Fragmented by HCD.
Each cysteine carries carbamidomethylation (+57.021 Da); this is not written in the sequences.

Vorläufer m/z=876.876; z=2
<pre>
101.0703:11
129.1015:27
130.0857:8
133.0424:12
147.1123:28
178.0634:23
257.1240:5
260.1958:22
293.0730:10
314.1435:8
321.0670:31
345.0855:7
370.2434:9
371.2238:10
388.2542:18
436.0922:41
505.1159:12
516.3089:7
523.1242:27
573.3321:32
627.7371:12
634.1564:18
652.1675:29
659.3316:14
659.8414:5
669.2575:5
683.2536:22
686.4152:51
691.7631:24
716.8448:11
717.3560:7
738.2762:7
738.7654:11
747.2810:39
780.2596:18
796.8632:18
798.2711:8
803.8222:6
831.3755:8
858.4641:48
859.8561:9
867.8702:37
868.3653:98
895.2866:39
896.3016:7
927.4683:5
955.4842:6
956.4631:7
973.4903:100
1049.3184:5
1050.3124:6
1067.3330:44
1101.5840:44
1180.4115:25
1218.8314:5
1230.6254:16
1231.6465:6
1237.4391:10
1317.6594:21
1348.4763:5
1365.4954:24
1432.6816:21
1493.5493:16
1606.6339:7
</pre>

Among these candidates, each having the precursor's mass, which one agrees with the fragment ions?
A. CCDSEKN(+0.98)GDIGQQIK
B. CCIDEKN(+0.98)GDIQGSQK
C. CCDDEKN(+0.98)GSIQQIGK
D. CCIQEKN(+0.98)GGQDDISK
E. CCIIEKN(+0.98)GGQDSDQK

Option A, CCDSEKN(+0.98)GDIGQQIK. Matched b and y ion counts: 30 for A, 7 for B, 14 for C, 7 for D and 7 for E.

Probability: 0.99
Assigned peaks: imm. Q (101.07), y(1)-H2O (129.10), y(1)-NH3 (130.09), a(1) (133.04), y(1) (147.11), int(QQ) (257.12), y(2) (260.20), a(2) (293.07), int(GQQ) (314.14), b(2) (321.07), y(3)-H2O (370.24), y(3)-NH3 (371.22), y(3) (388.25), b(3) (436.09), b(4)-H2O (505.12), y(4) (516.31), b(4) (523.12), y(5) (573.33), b(5)-H2O (634.16), b(5) (652.17), y(12)++ (659.33), b(12)++ (683.25), y(6) (686.42), y(13)++ (716.84), b(13)-H2O++ (738.28), b(13)-NH3++ (738.77), b(13)++ (747.28), b(6) (780.26), y(14)++ (796.86), b(14)++ (803.82), y(8) (858.46), precursor-H2O++ (867.87), precursor-NH3++ (868.37), b(7) (895.29), y(9)-H2O (955.48), y(9)-NH3 (956.46), y(9) (973.49), b(9)-H2O (1049.32), b(9)-NH3 (1050.31), b(9) (1067.33), y(10) (1101.58), b(10) (1180.41), y(11) (1230.63), b(11) (1237.44), y(12) (1317.66), b(12)-NH3 (1348.48), b(12) (1365.50), y(13) (1432.68), b(13) (1493.55), b(14) (1606.63)